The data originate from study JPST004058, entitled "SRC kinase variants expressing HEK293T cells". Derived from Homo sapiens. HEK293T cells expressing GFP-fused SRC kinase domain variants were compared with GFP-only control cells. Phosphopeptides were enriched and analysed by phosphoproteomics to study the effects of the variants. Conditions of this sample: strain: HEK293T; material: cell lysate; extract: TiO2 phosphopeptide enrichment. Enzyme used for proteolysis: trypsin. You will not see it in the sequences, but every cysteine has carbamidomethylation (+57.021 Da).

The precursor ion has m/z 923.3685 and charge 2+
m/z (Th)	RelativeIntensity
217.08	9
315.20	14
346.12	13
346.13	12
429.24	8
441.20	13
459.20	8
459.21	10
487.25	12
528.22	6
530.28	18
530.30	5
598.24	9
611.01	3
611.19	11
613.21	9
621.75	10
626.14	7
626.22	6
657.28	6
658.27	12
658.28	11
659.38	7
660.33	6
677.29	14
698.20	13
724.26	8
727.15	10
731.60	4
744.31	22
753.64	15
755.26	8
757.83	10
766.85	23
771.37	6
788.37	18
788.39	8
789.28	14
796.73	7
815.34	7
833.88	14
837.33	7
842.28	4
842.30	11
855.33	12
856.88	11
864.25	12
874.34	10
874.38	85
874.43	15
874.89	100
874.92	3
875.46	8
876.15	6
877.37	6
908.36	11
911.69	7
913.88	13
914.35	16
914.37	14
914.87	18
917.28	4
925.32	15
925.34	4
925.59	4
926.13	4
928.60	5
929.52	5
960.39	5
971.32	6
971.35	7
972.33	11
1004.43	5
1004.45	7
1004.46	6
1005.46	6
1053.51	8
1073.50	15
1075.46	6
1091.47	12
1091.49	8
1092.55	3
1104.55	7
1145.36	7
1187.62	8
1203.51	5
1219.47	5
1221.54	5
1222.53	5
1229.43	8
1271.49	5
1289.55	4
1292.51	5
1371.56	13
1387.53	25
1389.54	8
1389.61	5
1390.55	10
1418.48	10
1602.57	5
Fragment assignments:
p-H3PO4++ 13C	874.89
p-H3PO4++	874.38
y12	1387.53
b7-H3PO4	744.31
y7	788.37
p-NH3++	914.87
y3	315.20
p-H2O++	914.37
b4-H2O	441.20
b3	346.12
b4	459.21
b2	217.08
y10	1091.49
y4	429.24
b6	755.26
y14++	815.34
b8	971.32
b5-H3PO4	528.22
y9 13C	1005.46
b6-H3PO4	657.28
y9	1004.46
b5	626.22
y5	530.30
b9-H3PO4	960.39
y11-NH3	1203.51
b14	1602.57
y12-H3PO4	1289.55
b7	842.28
Peptide candidates:
* SEEIS[Phospho]ESESEETNAPK | secure, 98%
Modified residues: phosphorylation on S5 | Theoretical neutral mass: 1844.7201 Da | Precursor mass error: +1.3 ppm | Bonds covered: 12 of 15 | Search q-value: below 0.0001 | Protein: Atrophin-1 (ATN1, P54259) | Protein positions: 73-88